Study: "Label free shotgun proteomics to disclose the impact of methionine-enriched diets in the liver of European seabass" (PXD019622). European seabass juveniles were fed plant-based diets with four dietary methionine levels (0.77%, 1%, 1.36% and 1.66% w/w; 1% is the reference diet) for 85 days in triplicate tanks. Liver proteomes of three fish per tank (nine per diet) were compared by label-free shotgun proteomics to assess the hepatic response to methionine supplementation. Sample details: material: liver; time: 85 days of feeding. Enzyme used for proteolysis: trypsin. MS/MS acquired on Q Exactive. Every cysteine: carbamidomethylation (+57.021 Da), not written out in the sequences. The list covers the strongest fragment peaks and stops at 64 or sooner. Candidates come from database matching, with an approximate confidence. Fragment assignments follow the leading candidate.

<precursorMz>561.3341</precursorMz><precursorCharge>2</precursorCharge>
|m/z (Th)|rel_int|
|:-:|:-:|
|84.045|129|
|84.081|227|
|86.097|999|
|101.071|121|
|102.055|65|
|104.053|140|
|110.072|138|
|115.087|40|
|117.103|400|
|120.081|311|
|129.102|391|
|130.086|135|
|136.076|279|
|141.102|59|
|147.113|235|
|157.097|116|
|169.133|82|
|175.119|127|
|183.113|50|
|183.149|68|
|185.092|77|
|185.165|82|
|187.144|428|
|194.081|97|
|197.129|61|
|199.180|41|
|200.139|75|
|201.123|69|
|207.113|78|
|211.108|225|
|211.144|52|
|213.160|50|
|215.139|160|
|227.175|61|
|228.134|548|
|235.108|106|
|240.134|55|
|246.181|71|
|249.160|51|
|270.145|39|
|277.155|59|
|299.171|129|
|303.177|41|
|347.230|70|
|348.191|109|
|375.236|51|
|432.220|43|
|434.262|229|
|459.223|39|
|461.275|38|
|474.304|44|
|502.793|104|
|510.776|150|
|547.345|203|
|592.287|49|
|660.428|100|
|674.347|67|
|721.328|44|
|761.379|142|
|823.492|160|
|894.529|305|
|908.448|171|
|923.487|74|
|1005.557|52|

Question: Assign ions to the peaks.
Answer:
  147.113 y1 +K
  347.230 y3 +SL
  434.262 y4 +S
  547.345 y5 +I
  660.428 y6 +I
  823.492 y7 +Y
  894.529 y8 +A
  228.134 b2 +VQ
  299.171 b3 +A
  129.102 y1-H2O
  130.086 y1-NH3
  1005.557 y9-NH3
  502.793 y9-H2O^2
  211.108 b2-NH3
  200.139 a2
  183.113 int. IS-H2O
  199.180 int. II-CO
  201.123 int. IS
  207.113 int. AY-CO
  227.175 int. II
  235.108 int. AY
  249.160 int. YI-CO
  277.155 int. YI
  348.191 int. AYI
  461.275 int. AYII
  84.045 Q-NH3 immonium
  84.081 K-NH3 immonium
  86.097 L/I immonium
  101.071 Q immonium
  136.076 Y immonium

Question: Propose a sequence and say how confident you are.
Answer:
1. VQAYIISSLK: 0.99

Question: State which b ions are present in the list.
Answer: b2 and b3.

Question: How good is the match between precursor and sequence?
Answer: A theoretical m/z of 561.3319 puts the error at +4.0 ppm.

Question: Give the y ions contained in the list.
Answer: y1, y3, y4, y5, y6, y7 and y8.